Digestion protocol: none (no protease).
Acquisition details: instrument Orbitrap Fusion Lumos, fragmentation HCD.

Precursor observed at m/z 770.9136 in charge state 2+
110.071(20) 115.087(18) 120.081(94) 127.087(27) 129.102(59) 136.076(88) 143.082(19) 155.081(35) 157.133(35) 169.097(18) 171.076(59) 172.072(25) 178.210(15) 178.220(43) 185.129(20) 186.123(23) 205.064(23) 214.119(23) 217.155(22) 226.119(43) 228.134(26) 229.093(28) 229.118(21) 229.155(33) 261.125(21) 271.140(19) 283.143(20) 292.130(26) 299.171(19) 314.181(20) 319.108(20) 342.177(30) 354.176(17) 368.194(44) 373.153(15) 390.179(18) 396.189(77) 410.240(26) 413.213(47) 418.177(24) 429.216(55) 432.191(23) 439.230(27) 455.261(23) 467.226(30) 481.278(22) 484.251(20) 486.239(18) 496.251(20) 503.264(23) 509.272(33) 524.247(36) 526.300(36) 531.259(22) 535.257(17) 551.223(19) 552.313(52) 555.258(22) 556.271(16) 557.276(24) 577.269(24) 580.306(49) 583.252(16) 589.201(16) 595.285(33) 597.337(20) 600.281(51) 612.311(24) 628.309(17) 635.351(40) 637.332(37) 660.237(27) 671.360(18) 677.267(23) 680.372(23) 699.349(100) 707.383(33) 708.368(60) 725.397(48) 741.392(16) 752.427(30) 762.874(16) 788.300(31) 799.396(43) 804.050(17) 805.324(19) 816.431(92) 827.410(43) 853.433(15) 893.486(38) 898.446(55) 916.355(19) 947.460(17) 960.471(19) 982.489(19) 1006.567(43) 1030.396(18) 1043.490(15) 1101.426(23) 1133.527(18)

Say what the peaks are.
217.155 -> y2 +VV; 535.257 -> y5 +M[+15.9949]GN; 816.431 -> y8 +PAL; 185.129 -> b2 +AI; 299.171 -> b4 +GG; 413.213 -> b5 +N; 526.300 -> b6 +L; 597.337 -> b7 +A; 725.397 -> b9 +GA; 893.486 -> b11 +PA; 1006.567 -> b12 +L; 752.427 -> y8-CH4SO; 396.189 -> b5-NH3; 509.272 -> b6-NH3; 580.306 -> b7-NH3; 637.332 -> b8-NH3; 707.383 -> b9-H2O; 708.368 -> b9-NH3; 157.133 -> a2; 226.119 -> int GAP; 228.134 -> int IGG; 229.093 -> int GGN; 271.140 -> int GNV; 319.108 -> int M[+15.9949]GN; 342.177 -> int IGGN; 418.177 -> int M[+15.9949]GNV; 429.216 -> int PALM[+15.9949]; 432.191 -> int LM[+15.9949]GN; 486.239 -> int PALM[+15.9949]G; 600.281 -> int PALM[+15.9949]GN

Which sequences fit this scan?
AIGGNLAGAPALM[+15.9949]GNVV
Assignment confidence: near certain
Close rivals: -

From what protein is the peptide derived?
Delta-1-pyrroline-5-carboxylate dehydrogenase, mitochondrial (ALDH4A1, P30038), residues 214 to 230.

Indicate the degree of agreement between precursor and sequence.
Taking 770.9112 as the calculated m/z, the error equals +3.1 ppm.